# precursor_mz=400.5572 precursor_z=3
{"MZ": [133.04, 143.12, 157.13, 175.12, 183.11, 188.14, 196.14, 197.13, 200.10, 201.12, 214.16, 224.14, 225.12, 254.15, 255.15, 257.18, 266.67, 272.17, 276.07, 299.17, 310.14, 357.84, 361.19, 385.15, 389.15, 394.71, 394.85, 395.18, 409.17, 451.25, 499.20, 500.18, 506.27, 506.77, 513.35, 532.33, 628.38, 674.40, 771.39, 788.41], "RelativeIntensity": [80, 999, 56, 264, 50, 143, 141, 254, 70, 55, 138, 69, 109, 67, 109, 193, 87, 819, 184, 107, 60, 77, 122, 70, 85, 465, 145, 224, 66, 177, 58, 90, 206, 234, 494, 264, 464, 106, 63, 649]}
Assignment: (cam)-LQIC(cam)DIKPR, moderate, 75%
Observed mass: 1198.650 Da
Fragment matches: {"y1": 175.12, "y2": 272.17, "y4": 513.35, "y4²⁺": 257.18, "y5": 628.38, "y6": 788.41, "y6²⁺": 394.71, "y7²⁺": 451.25, "b2": 299.17, "y2-NH3": 255.15, "y6-NH3": 771.39, "y8-H2O²⁺": 506.27, "y8-NH3²⁺": 506.77, "a1": 143.12, "int(C(cam)D)": 276.07, "int(IC(cam)D)": 389.15, "imm(C(cam))": 133.04}

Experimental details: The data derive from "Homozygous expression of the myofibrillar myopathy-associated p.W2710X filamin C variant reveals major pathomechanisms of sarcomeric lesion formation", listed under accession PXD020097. Organism(s): Mus musculus. Enzyme: trypsin. Mass spectrometer: Q Exactive.